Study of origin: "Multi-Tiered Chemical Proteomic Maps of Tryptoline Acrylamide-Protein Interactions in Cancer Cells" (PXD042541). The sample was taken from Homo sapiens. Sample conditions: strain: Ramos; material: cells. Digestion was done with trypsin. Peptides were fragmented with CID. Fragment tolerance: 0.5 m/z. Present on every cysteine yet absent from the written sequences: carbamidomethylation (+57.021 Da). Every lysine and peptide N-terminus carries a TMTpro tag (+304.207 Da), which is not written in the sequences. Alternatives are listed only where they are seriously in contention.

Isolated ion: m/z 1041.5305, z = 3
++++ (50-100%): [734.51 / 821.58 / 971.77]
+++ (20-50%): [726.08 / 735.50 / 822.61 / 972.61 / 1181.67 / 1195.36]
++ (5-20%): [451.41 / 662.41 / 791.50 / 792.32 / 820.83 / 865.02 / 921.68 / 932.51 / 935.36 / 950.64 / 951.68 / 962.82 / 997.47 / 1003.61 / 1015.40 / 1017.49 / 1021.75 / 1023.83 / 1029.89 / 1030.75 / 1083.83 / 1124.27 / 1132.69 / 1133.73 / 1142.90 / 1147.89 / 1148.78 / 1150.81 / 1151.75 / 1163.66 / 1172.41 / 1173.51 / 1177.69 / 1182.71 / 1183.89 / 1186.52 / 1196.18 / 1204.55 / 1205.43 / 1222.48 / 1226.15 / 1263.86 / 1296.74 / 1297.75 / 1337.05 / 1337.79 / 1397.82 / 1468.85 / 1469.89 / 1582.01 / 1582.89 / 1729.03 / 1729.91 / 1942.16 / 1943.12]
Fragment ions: {"451.41": "y1+", "662.41": "b3+", "726.08": "b11-H2O++", "734.51": "y3+", "735.50": "y3+ isotope", "791.50": "b12++", "821.58": "y4+", "822.61": "y4+ isotope", "865.02": "b13++", "932.51": "y5-H2O+", "950.64": "y5+", "951.68": "y5+ isotope", "971.77": "b15++", "1003.61": "y6-H2O+", "1021.75": "y6+", "1133.73": "b8+", "1142.90": "b18-H2O++", "1151.75": "b18++", "1163.66": "y7-H2O+", "1181.67": "y7+", "1195.36": "b19++", "1296.74": "b9+", "1297.75": "b9+ isotope", "1337.05": "b21++", "1397.82": "b10+", "1468.85": "b11+", "1469.89": "b11+ isotope", "1582.01": "b12+", "1582.89": "b12+ isotope", "1729.03": "b13+", "1729.91": "b13+ isotope", "1942.16": "b15+", "1943.12": "b15+ isotope"}
Proposed sequence: DLEPSDATYTALFNVCAESPWK 0.99
Mods: only the fixed ones
Elemental formula: C128[13C]14H214N28[15N]4O44S
Calculated monoisotopic mass: 3121.5563 Da
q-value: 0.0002
Protein match: Pentatricopeptide repeat-containing protein 1, mitochondrial (PTCD1, O75127)
Precursor neutral mass: 3121.570 Da